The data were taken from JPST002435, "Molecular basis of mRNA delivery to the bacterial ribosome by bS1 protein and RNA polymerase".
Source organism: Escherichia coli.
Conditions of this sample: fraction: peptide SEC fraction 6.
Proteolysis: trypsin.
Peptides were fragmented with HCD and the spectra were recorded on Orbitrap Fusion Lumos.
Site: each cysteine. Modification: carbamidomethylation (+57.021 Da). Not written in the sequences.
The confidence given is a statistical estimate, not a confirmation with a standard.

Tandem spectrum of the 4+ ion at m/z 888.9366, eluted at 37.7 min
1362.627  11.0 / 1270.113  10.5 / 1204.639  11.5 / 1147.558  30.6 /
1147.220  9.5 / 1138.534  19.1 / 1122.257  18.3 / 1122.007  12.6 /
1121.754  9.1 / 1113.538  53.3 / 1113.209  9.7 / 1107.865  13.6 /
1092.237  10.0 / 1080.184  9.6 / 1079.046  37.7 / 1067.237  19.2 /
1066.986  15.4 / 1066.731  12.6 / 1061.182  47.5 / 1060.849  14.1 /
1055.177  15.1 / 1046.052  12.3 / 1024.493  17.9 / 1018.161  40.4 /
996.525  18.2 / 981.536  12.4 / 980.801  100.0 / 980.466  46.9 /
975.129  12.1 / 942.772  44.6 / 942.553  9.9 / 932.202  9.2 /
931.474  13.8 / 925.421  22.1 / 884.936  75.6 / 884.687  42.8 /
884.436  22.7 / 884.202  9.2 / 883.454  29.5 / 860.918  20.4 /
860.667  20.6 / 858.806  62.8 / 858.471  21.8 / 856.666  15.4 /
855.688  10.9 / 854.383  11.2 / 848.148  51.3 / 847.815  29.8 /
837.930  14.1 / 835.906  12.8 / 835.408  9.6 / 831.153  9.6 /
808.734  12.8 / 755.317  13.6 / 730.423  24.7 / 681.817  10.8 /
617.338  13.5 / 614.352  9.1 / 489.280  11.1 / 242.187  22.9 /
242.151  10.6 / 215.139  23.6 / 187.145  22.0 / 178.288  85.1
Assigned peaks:
187.145	a2
215.139	b2
614.352	b6
681.817	y11(2+)
755.317	y5
835.408	y29(4+)
854.383	y6
860.667	y30(4+)
860.918	y30(4+) iso1
884.436	precursor-18(4+)
884.687	precursor-17(4+)
884.936	precursor-17(4+) iso1
925.421	y7
942.772	y24(3+)
980.466	y25(3+)
980.801	y25(3+) iso1
1018.161	y26(3+)
1024.493	y8
1060.849	y27(3+)
1061.182	y27(3+) iso1
1079.046	y19(2+)
1113.538	y29(3+)
1138.534	y9
1147.220	y30(3+)
1147.558	y30(3+) iso1
1362.627	y11
Rank 1: ITGTQLLCQDEHPSLLAALESHNVAVEYQCR, high
PTMs: only the fixed ones | Chemical formula: C151H242N44O51S2 | Cleavages seen: 13 of 30 | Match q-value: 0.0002